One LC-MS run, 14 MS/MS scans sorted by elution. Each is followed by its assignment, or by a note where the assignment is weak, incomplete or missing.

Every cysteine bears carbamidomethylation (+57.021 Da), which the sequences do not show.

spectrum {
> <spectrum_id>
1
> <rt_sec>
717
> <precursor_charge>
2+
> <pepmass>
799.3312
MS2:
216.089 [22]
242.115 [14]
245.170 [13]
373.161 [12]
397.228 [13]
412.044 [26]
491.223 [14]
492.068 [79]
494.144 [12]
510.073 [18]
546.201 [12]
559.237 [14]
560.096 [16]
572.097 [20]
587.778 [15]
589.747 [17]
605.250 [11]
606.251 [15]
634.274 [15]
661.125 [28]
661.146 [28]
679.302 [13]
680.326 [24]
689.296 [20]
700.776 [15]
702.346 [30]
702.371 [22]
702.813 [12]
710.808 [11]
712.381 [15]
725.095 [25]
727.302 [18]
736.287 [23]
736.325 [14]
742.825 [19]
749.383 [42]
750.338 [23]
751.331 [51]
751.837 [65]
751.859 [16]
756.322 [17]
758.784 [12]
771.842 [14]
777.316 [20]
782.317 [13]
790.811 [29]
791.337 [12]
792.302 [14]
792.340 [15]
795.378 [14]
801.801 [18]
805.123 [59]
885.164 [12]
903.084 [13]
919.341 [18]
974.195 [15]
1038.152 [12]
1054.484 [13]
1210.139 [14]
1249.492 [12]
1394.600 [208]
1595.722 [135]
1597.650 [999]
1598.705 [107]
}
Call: SATEYKNEEY[Phospho]QR (85%); alternatively anything else (15%)
Modified residues: phosphorylation on Y10
Precursor mass error: +1.3 ppm
Matched intensity: 42%
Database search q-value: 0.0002
Ions assigned: 242.12 is b3-H2O+ | 546.20 is y3+ | 605.25 is y8++ | 680.33 is b6+ | 750.34 is precursor-H3PO4++ | 790.81 is precursor-NH3++ | 1597.65 is precursor+

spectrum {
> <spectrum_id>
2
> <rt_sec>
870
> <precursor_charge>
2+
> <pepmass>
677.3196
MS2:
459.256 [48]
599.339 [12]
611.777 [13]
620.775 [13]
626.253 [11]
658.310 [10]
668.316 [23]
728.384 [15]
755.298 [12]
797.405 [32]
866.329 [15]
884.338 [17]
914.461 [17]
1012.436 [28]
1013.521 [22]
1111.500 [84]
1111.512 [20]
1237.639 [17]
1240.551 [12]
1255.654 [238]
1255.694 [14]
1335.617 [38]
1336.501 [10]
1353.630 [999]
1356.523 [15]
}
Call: IEVKEES[Phospho]PQSK (99%)
Modified residues: phosphorylation on S7
Precursor mass error: +1.6 ppm
Matched intensity: 79%
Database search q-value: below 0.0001
Ions assigned: 459.26 is y4+ | 599.34 is b5+ | 611.78 is y10-H2O++ | 620.78 is y10++ | 626.25 is y5+ | 668.32 is precursor-H2O++ | 728.38 is b6+ | 755.30 is y6+ | 797.41 is b7-H3PO4+ | 866.33 is y7-H2O+ | 884.34 is y7+ | 914.46 is y8-H3PO4+ | 1012.44 is y8+ | 1013.52 is y9-H3PO4+ | 1111.50 is y9+ | 1240.55 is y10+ | 1353.63 is precursor+

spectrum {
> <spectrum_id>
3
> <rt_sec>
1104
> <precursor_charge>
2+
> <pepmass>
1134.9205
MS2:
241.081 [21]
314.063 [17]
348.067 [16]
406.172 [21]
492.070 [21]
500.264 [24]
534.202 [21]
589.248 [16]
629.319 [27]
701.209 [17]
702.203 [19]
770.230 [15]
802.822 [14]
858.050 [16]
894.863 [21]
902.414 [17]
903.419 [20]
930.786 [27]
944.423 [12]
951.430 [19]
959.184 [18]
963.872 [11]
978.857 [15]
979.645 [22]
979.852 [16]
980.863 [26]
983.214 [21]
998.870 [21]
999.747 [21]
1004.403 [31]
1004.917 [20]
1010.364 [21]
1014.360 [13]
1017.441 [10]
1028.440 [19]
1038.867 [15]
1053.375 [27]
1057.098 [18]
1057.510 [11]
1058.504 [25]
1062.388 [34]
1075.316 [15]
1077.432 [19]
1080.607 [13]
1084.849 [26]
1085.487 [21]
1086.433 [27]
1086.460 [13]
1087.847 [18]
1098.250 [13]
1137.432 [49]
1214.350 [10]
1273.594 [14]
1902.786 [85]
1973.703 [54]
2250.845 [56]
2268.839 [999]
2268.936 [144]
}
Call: LEKEEEEGISQES[Phospho]S[Phospho]EEEQ (45%); alternatively LEKEEEEGIS[Phospho]QESS[Phospho]EEEQ (30%); alternatively LEKEEEEGIS[Phospho]QES[Phospho]SEEEQ (10%)
These differ only in where the modification sits.
Ions assigned (top candidate): 500.26 is b4+ | 534.20 is y4+ | 629.32 is b5+ | 701.21 is y5+ | 770.23 is y6-H3PO4+ | 944.42 is b8+ | 1053.38 is b17-NH3++ | 1057.51 is b9+ | 2268.84 is precursor+

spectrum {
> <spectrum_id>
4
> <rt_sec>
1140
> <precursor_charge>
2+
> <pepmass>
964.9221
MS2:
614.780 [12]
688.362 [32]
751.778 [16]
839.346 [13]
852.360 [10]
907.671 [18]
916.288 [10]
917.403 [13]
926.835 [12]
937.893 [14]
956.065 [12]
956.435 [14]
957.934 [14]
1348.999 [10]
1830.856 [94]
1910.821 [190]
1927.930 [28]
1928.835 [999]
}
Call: ERESSANNSVS[Phospho]PSESLR (30%); alternatively ERESSANNS[Phospho]VSPSESLR (10%); alternatively ERESS[Phospho]ANNSVSPSESLR (10%); alternatively ERES[Phospho]SANNSVSPSESLR (10%); alternatively anything else (40%)
These differ only in where the modification sits.
Ions assigned (top candidate): 688.36 is y6+ | 1928.84 is precursor+

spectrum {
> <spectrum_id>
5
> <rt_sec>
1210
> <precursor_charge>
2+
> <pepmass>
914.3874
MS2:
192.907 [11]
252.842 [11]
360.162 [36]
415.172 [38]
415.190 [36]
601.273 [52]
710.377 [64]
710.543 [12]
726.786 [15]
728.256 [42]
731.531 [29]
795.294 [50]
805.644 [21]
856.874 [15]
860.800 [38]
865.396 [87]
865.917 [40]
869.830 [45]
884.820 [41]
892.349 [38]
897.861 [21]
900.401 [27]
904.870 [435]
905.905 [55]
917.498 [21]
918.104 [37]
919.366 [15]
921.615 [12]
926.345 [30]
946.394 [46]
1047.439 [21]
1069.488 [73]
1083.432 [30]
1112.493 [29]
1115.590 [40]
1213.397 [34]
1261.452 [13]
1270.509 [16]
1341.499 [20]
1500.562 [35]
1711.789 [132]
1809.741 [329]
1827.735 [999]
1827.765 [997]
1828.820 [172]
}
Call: QNTAWDTETS[Phospho]PRGER (90%)
Modified residues: phosphorylation on S10
Precursor mass error: +1.0 ppm
Matched intensity: 29%
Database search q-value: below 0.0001
Ions assigned: 415.19 is b4+ | 601.27 is b5+ | 865.40 is precursor-H3PO4++ | 946.39 is b8+ | 1047.44 is b9+ | 1112.49 is y9+ | 1827.77 is precursor+

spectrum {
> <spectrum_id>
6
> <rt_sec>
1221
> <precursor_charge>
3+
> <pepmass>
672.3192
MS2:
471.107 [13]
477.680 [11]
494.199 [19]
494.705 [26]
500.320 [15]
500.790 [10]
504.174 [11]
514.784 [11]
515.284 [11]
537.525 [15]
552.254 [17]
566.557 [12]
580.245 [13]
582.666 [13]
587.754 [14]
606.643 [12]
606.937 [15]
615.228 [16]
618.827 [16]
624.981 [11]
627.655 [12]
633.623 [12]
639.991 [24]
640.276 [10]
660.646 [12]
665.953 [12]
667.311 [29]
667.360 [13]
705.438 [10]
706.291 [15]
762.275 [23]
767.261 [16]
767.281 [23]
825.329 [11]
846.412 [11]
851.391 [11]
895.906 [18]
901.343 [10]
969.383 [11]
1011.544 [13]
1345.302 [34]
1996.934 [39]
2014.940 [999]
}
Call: KPTS[Phospho]PVKPIPQNTEY[Phospho]R (45%); alternatively KPTS[Phospho]PVKPIPQNT[Phospho]EYR (20%); alternatively KPT[Phospho]SPVKPIPQNTEY[Phospho]R (15%); alternatively KPT[Phospho]SPVKPIPQNT[Phospho]EYR (5%)
These differ only in where the modification sits.
Ions assigned (top candidate): 494.20 is b4+ | 514.78 is b9++ | 515.28 is b9++ iso1 | 618.83 is b11-NH3++ | 762.28 is y5+ | 846.41 is y14-H3PO4++ | 969.38 is y7-H2O+ | 1011.54 is b9-NH3+ | 2014.94 is precursor+

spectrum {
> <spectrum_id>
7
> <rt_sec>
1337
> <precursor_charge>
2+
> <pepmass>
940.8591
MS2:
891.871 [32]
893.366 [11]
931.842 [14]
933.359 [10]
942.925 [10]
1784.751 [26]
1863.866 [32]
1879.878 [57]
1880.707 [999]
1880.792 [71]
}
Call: AY[Phospho]YEFREEAY[Phospho]HSR (15%); alternatively AYY[Phospho]EFREEAY[Phospho]HSR (10%); alternatively AY[Phospho]Y[Phospho]EFREEAYHSR (10%); alternatively AY[Phospho]YEFREEAYHS[Phospho]R (5%); alternatively anything else (60%)
These differ only in where the modification sits.
Ions assigned (top candidate): 891.87 is precursor-H3PO4++ | 931.84 is precursor-H2O++ | 1880.71 is precursor+

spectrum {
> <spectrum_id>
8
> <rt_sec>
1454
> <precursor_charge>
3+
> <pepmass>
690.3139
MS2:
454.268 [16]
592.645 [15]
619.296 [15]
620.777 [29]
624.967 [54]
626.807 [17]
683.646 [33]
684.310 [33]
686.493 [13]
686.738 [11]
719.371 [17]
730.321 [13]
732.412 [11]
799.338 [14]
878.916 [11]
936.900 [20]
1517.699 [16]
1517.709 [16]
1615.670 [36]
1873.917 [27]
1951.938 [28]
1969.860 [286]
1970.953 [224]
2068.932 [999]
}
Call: VPEKPPT[Phospho]PKES[Phospho]PHFYR (75%); alternatively VPEKPPT[Phospho]PKESPHFY[Phospho]R (10%); alternatively anything else (15%)
These differ only in where the modification sits.
Ions assigned (top candidate): 454.27 is b4+ | 620.78 is y9++ | 626.81 is b11-H3PO4++ | 684.31 is precursor-H2O+++ | 719.37 is y5+ | 730.32 is internal PEKPPT[Phospho] | 799.34 is y12-H2O++ | 936.90 is y14++ | 1517.70 is y12-H3PO4+ | 1615.67 is y12+ | 1969.86 is y15+ | 2068.93 is precursor+

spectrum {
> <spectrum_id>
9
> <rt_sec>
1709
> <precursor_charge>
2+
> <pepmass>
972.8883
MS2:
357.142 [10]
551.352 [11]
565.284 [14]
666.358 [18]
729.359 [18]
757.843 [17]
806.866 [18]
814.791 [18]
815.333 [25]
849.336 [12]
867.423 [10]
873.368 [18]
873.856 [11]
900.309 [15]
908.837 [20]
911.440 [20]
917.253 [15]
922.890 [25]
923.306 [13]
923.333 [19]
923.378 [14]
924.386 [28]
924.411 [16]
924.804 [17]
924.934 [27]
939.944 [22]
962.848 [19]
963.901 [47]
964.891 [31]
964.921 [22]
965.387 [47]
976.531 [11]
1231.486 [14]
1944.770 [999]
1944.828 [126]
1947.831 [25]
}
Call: EADSSSDY[Phospho]VNMDFTKR (40%); alternatively EADSSS[Phospho]DYVNMDFTKR (10%); alternatively EADS[Phospho]SSDYVNMDFTKR (5%); alternatively anything else (45%)
These differ only in where the modification sits.
Ions assigned (top candidate): 666.36 is y5+ | 815.33 is y13++ | 911.44 is y7+ | 917.25 is b8-H2O+ | 963.90 is precursor-H2O++ | 1944.77 is precursor+

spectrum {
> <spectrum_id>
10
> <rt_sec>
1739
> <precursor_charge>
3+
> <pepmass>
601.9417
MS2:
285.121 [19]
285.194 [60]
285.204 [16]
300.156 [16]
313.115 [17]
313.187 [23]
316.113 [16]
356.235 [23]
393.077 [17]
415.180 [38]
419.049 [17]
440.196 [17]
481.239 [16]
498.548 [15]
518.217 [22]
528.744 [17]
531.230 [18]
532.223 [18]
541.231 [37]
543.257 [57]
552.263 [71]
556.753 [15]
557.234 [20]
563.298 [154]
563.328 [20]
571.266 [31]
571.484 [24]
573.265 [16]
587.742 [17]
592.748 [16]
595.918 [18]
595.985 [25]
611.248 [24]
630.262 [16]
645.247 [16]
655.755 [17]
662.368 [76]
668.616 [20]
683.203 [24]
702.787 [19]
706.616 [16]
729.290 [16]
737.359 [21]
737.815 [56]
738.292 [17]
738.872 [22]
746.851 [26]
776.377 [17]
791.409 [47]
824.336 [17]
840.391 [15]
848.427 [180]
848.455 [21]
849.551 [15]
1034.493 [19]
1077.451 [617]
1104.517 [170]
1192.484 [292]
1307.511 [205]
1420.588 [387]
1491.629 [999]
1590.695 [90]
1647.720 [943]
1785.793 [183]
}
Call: GVGVALDDPY[Phospho]ENYRR (55%); alternatively GVGVALDDPYENY[Phospho]RR (40%)
These differ only in where the modification sits.
Ions assigned (top candidate): 285.19 is a4+ | 300.16 is internal ALD | 313.19 is b4+ | 415.18 is internal ALDD | 587.74 is y8-H2O++ | 645.25 is y9-H2O++ | 1077.45 is y7+ | 1192.48 is y8+ | 1307.51 is y9+ | 1420.59 is y10+ | 1491.63 is y11+ | 1590.70 is y12+ | 1647.72 is y13+

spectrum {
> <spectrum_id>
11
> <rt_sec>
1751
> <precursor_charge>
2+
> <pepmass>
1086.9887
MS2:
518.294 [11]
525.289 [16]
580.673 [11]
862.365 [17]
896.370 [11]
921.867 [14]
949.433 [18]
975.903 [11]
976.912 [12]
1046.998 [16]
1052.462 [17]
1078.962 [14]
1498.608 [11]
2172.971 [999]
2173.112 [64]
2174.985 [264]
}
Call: AVTSGHY[Phospho]VLSESQSELEEK (25%); alternatively AVTSGHYVLS[Phospho]ESQSELEEK (10%); alternatively AVTS[Phospho]GHYVLSESQSELEEK (10%); alternatively AVT[Phospho]SGHYVLSESQSELEEK (5%); alternatively anything else (50%)
These differ only in where the modification sits.
Ions assigned (top candidate): 949.43 is y8+ | 2172.97 is precursor+

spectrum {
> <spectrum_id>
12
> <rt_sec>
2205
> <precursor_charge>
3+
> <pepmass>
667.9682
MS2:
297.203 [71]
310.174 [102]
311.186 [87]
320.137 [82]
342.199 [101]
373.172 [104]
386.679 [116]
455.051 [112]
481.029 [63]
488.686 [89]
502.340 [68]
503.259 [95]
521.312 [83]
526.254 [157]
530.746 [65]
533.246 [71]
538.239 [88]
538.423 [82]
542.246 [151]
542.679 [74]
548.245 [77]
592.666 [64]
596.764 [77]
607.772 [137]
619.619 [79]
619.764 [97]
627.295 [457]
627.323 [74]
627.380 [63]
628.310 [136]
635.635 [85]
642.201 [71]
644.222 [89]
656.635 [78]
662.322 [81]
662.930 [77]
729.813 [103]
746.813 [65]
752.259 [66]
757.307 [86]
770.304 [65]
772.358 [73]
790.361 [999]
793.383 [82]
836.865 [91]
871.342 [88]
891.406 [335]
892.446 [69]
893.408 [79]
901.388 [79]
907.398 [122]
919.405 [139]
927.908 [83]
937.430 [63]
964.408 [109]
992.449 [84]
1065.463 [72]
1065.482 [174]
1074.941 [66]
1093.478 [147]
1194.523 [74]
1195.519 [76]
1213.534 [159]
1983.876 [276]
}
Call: EVIKPY[Phospho]DWTYTTDYK (99%)
Modified residues: phosphorylation on Y6
Precursor mass error: +0.9 ppm
Matched intensity: 40%
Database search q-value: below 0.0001
Ions assigned: 310.17 is y2+ | 342.20 is b3+ | 386.68 is y6-H2O++ | 526.25 is y4+ | 596.76 is y9++ | 627.30 is y5+ | 729.81 is b11-H2O++ | 772.36 is y6-H2O+ | 790.36 is y6+ | 891.41 is y7+ | 907.40 is b7-H2O+ | 927.91 is y14-H2O++ | 1093.48 is b8-H2O+ | 1194.52 is b9-H2O+ | 1195.52 is b9-NH3+

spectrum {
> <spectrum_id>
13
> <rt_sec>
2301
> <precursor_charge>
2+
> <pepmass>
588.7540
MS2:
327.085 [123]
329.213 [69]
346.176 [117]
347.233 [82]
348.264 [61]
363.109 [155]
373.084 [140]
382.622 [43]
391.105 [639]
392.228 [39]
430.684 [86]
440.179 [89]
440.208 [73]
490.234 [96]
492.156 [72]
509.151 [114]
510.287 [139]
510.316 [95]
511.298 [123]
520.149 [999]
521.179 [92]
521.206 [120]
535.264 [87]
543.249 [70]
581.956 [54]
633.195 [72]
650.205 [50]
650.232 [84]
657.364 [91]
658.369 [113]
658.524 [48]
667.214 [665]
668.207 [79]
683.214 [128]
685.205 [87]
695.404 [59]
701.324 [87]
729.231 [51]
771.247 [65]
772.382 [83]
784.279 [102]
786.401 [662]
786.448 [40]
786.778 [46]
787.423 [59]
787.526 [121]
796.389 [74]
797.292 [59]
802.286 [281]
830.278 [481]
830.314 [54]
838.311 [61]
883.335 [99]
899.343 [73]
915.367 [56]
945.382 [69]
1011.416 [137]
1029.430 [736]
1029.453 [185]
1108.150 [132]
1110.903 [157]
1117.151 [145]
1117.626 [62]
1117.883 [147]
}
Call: FY[Phospho]EFYLSK (99%)
Modified residues: phosphorylation on Y2
Precursor mass error: -0.5 ppm
Matched intensity: 55%
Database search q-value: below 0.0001
Ions assigned: 363.11 is a2+ | 391.11 is b2+ | 440.18 is internal EFY | 492.16 is a3+ | 510.29 is y4+ | 520.15 is b3+ | 657.36 is y5+ | 667.21 is b4+ | 683.21 is internal Y[Phospho]EFY | 786.40 is y6+ | 802.29 is a5+ | 830.28 is b5+ | 1011.42 is y7-H2O+ | 1029.43 is y7+

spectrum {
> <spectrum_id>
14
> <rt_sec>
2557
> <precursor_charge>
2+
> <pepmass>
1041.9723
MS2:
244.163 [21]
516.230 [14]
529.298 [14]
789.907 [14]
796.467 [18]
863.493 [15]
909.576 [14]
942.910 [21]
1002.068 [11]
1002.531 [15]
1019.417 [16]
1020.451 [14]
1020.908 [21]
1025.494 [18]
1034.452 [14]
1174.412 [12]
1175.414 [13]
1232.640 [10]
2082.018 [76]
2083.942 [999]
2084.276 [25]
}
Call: RFGPY[Phospho]Y[Phospho]TEPVIAGLDPK (40%); alternatively RFGPYY[Phospho]T[Phospho]EPVIAGLDPK (10%); alternatively RFGPY[Phospho]YT[Phospho]EPVIAGLDPK (10%); alternatively anything else (40%)
These differ only in where the modification sits.
Ions assigned (top candidate): 244.16 is y2+ | 529.30 is y5+ | 1174.41 is b8+ | 1175.41 is b8+ iso1

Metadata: The origin of the sample is Homo sapiens. Conditions of this sample: strain: HEK293T; material: cell lysate; extract: TiO2 phosphopeptide enrichment. Proteins were digested with trypsin.